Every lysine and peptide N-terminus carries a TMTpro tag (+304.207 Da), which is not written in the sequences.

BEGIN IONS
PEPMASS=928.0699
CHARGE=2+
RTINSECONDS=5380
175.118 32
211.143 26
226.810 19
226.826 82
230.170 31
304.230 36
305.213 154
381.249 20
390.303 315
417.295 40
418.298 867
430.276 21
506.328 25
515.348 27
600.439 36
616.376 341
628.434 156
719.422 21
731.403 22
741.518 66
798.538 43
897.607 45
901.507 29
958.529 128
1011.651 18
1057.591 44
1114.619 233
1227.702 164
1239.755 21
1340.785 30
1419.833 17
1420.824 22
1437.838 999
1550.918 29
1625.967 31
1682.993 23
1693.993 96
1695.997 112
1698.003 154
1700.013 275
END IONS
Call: LPIIGVGGIDSVIAAR - almost certain, 99%
Elemental formula: C78[13C]7H148N20[15N]2O23
Precursor error: -0.6 ppm
Bond coverage: 12 of 15
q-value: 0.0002
Marked peaks:
175.118  y1
430.276  y4
616.376  y6
731.403  y7
901.507  y9
958.529  y10
1057.591  y11
1114.619  y12
1227.702  y13
1340.785  y14
1437.838  y15
719.422  y15++
418.298  b1
515.348  b2
628.434  b3
741.518  b4
798.538  b5
897.607  b6
1011.651  b8
1239.755  b10
1419.833  y15-H2O
1420.824  y15-NH3
390.303  a1
600.439  a3
211.143  internal PI
381.249  internal PIIG
305.213  tag ion

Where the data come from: The proteins underwent trypsin digestion. The spectra were recorded on Orbitrap Fusion Lumos.